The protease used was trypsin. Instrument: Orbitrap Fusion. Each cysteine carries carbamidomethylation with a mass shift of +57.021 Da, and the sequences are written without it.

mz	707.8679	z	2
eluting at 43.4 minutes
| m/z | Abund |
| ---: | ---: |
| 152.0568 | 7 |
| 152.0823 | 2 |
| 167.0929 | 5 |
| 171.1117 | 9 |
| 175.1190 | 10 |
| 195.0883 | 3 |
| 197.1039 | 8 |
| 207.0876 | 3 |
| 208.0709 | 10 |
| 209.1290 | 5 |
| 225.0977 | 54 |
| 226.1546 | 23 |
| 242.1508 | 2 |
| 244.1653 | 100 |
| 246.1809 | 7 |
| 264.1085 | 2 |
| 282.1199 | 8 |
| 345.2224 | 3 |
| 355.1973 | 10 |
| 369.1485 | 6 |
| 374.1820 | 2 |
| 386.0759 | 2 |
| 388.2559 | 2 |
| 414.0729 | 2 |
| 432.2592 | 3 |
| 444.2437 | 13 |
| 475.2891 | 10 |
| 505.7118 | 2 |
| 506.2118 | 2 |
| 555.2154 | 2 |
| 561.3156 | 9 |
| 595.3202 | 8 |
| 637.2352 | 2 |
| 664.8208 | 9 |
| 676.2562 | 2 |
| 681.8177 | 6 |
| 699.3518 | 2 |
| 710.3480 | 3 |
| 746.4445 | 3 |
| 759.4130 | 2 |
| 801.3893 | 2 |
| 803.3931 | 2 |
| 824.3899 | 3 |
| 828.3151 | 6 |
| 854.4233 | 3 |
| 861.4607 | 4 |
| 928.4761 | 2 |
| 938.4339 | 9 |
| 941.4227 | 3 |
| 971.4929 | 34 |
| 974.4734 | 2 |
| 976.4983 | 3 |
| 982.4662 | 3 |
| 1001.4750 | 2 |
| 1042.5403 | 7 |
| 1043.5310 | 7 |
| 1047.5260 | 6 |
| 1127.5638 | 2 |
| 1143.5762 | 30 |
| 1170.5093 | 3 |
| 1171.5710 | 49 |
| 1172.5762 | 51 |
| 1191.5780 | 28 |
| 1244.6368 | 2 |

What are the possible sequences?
{"AVAYRPTPDAEPK": 0.99}

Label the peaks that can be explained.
[(244.1653, "y2"), (444.2437, "y4"), (854.4233, "y8"), (1244.6368, "y11"), (171.1117, "b2"), (242.1508, "b3"), (561.3156, "b5"), (759.4130, "b7"), (971.4929, "b9"), (1042.5403, "b10"), (1171.5710, "b11"), (226.1546, "y2-H2O"), (355.1973, "y3-H2O"), (1143.5762, "a11"), (699.3518, "p-NH3++"), (1172.5762, "b11 isotope")]
Probably co-isolated: SHGSADDTGISAAVK (2+, m/z 708.34): b2 225.0977, y2 246.1809, b3 282.1199, b4 369.1485, y4 388.2559, y5 475.2891, b6 555.2154, y8 746.4445, b9 828.3151, y9 861.4607, y10 976.4983, y11 1047.5260, y13 1191.5780